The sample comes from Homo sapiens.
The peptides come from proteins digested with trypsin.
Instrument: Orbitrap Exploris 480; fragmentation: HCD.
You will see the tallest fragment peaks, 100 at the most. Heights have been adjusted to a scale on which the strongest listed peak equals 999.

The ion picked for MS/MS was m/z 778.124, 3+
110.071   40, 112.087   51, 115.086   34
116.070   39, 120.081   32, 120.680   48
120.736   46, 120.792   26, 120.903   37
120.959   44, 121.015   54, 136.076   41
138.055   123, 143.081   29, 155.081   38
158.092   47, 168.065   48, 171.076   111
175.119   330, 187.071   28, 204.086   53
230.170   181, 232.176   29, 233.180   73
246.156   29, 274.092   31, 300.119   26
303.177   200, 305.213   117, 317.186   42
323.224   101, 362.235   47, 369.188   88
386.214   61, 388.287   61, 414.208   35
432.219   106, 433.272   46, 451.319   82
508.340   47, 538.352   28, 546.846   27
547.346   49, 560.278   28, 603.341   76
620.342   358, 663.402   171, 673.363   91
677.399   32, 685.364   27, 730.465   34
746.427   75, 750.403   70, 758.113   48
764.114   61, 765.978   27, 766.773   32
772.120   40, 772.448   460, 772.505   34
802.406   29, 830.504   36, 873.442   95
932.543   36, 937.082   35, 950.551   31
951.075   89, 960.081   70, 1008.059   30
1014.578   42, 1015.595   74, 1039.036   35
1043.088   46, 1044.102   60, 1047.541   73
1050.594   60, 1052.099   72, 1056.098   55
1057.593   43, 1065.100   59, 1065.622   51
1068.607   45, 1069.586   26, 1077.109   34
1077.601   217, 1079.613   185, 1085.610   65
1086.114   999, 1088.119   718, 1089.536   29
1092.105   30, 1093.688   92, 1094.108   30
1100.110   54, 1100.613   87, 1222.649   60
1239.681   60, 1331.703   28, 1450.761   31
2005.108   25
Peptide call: (+304.21)-QK(+304.21)VEPLRAELQEGAR 0.99
Calculated mass: 2331.3520 Da
Share of listed intensity explained: 32%
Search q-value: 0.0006
Protein's organism: Homo sapiens
Neutral mass: 2331.350 Da
Order not shown by the fragments: K2-E4, P5-R7
Peak assignments:
  175.12 y1
  246.16 y2
  303.18 y3
  432.22 y4
  560.28 y5
  673.36 y6
  802.41 y7
  873.44 y8
  1239.68 y11
  620.34 y11^2+
  950.55 y14^2+
  433.27 b1
  1093.69 b4
  547.35 b4^2+
  730.47 b7^2+
  765.98 b8^2+
  830.50 b9^2+
  951.08 b11^2+
  1015.60 b12^2+
  1044.10 b13^2+
  158.09 y1-NH3
  414.21 y4-H2O
  1222.65 y11-NH3
  1450.76 y13-NH3
  772.12 parent-H2O^3+
  772.45 parent-NH3^3+
  112.09 imm(R-NH3)
  305.21 intact tag